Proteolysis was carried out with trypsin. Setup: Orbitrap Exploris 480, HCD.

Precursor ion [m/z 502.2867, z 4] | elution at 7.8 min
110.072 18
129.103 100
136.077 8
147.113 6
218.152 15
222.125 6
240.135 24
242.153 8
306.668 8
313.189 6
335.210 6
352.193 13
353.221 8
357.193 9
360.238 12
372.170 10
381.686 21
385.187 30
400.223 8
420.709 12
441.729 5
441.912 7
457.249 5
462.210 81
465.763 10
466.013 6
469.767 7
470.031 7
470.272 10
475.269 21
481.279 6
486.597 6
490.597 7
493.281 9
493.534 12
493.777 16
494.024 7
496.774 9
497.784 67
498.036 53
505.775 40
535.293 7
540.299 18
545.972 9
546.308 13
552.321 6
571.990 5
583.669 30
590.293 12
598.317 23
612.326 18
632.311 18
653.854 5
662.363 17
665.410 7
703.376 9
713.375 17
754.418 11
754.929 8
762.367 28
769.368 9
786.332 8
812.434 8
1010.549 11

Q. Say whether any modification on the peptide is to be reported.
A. The answer is no.

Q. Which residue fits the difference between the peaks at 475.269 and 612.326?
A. They sit 137.057 apart, and that matches histidine (H) (residue mass 137.059).

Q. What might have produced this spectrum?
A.
1) EKLQALKGQPTVTHDGRK	99%

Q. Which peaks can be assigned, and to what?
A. 110.072 is H immonium | 129.103 is y1-H2O | 147.113 is y1 | 240.135 is b2-H2O | 242.153 is int(LQ) | 306.668 is y5++ | 313.189 is int(LQA) | 353.221 is b3-H2O | 357.193 is y6++ | 360.238 is y3 | 441.912 is y12+++ | 457.249 is y8++ | 475.269 is y4 | 481.279 is b4-H2O | 496.774 is y9-H2O++ | 497.784 is prec-H2O++++ | 498.036 is prec-NH3++++ | 505.775 is y9++ | 545.972 is y15+++ | 546.308 is y15+++ isotope | 552.321 is b5-H2O | 583.669 is y16+++ | 598.317 is y11++ | 612.326 is y5 | 653.854 is y12-NH3++ | 662.363 is y12++ | 665.410 is b6-H2O | 713.375 is y6 | 754.418 is y14++ | 812.434 is y7 | 1010.549 is y9

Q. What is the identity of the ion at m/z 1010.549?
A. The ion at m/z 1010.549 is y9, corresponding to the last 9 residues (PTVTHDGRK), charge 1+.